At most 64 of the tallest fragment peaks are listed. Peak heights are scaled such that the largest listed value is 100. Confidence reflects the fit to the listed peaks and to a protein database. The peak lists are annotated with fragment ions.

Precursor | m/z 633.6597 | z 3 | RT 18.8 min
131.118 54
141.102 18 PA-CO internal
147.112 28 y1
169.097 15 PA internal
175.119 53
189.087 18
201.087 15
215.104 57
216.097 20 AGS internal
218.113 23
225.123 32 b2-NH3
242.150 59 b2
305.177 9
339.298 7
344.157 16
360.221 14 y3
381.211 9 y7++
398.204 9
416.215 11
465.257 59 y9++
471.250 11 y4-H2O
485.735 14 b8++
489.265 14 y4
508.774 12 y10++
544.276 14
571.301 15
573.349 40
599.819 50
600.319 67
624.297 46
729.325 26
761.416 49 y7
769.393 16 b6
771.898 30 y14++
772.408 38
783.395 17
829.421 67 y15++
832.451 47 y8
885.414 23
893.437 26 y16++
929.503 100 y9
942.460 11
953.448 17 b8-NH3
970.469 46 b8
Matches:
1. LQDQRQNSPAGSKENVK, probability 0.99
Modified residues: none
Calculated monoisotopic mass: 1897.9606 Da
Share of listed intensity explained: 53%
Cleavages seen: 11 of 16
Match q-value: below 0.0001
Order taken from the database: Q4-Q6, G11-K13, N15-V16

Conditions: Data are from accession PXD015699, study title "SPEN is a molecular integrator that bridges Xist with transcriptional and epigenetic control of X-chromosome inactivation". Material from Mus musculus was analysed. Conditions of this sample: material: nuclear extract; extract: GFP-trap immunoprecipitate. The protease here was trypsin. How were the spectra acquired? On Q Exactive HF-X, using HCD.